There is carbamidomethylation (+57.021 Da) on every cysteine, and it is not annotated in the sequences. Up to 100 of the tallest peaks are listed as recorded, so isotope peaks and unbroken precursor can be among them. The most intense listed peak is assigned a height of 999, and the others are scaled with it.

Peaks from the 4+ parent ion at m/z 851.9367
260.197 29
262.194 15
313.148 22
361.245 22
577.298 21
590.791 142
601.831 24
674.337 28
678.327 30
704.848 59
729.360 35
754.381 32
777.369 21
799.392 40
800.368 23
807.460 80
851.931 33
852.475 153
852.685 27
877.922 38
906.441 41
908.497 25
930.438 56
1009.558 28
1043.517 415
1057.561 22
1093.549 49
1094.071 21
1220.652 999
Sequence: VEREGVEMIHLDVMDGKFVPNTTFLADTIK
Reliability: very likely, 90%
Lower-ranked matches: -
Modified residues: none; Monoisotopic mass: 3403.7156 Da; Intensity explained: 77%; Protein match: Ribulose-phosphate 3-epimerase protein with N-terminal transketolase domain (tktA, A0A060HR90); Residues whose order the peaks leave open: V1-E7, L11-D12, M14-V19, P20-N21, F24-D27, I29-K30
Fragment assignments:
| m/z | ion |
|---|---|
| 1220.652 | y11 |
| 1043.517 | b9 |
| 590.791 | b10++ |
| 807.460 | y7 |
| 704.848 | b12++ |
| 930.438 | b8 |
| 799.392 | b7 |
| 851.931 | p++++ |
| 754.381 | b13++ |
| 260.197 | y2 |
| 1009.558 | y9 |
| 361.245 | y3 |
| 313.148 | internal PNT |

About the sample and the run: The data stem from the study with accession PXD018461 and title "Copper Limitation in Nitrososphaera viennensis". Taxon: Nitrososphaera viennensis EN76. The sample: strain: EN76; material: cells; treatment: copper limitation (TETA chelator); time: 13 days; extract: TRIzol protein extract. The enzyme used for digestion was trypsin. MS/MS acquired on Q Exactive Plus. Note that fragments of known charge are reported as if singly charged.